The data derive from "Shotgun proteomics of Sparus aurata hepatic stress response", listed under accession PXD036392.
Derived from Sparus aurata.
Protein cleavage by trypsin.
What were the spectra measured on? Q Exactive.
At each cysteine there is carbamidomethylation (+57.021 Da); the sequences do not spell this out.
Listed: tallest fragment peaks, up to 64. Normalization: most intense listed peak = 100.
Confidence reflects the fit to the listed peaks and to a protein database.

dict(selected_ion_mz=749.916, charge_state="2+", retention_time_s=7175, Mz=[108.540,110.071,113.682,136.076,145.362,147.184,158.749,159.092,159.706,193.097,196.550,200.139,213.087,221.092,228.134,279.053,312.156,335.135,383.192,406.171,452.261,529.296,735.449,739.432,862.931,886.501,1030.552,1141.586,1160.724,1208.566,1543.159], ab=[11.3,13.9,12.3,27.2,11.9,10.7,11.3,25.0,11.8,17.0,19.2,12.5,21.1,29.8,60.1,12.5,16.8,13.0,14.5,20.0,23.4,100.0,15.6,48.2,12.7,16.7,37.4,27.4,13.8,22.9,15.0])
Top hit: GGILQGSFPIPDVAK, 90%
Modifications: none; Formula: C69H111N17O20; Theoretical neutral mass: 1497.8191 Da; Matched intensity: 50%; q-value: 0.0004; Species: Sparus aurata; Neutral mass: 1497.817 Da
Peak annotations: y(5)+ 529.296; b(3)+ 228.134; y(7)+ 739.432; y(10)+ 1030.552; y(11)-NH3+ 1141.586; internal PD 213.087; internal PDV 312.156; y(8)+ 886.501; internal PDVA 383.192; a(3)+ 200.139